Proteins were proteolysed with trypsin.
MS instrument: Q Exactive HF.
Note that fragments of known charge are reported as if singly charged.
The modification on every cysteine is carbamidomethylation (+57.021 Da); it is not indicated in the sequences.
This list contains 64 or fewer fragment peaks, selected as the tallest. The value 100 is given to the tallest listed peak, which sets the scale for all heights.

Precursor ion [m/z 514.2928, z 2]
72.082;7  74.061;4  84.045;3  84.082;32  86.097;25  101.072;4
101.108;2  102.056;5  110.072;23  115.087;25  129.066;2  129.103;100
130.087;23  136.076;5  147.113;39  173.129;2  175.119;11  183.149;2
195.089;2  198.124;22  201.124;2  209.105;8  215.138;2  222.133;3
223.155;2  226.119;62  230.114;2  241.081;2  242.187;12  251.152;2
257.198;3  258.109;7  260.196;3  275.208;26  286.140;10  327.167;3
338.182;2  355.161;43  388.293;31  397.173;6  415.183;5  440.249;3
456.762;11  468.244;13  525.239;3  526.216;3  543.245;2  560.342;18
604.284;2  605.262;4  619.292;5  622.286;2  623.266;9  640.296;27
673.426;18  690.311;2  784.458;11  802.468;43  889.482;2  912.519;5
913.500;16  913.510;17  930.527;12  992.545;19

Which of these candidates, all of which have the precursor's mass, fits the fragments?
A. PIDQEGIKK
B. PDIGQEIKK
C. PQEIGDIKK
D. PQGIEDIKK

C

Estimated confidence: confident, 99%
Ions assigned: Imm-E-H2O 84.045 | Imm-K-NH3 84.082 | Imm-L/I 86.097 | Imm-Q 101.072 | Imm-K 101.108 | Imm-E 102.056 | y1-H2O 129.103 | y1-NH3 130.087 | y1 147.113 | a2 198.124 | b2 226.119 | QE-CO internal 230.114 | IK internal 242.187 | y2-H2O 257.198 | QE internal 258.109 | y2 275.208 | IGD internal 286.140 | a3 327.167 | b3 355.161 | y3 388.293 | EIGD internal 415.183 | a4 440.249 | y8-H2O++ 456.762 | b4 468.244 | y5 560.342 | b6-H2O 622.286 | b6-NH3 623.266 | b6 640.296 | y6 673.426 | y7-H2O 784.458 | y7 802.468 | y8-H2O 912.519 | y8-NH3 913.500 | y8 930.527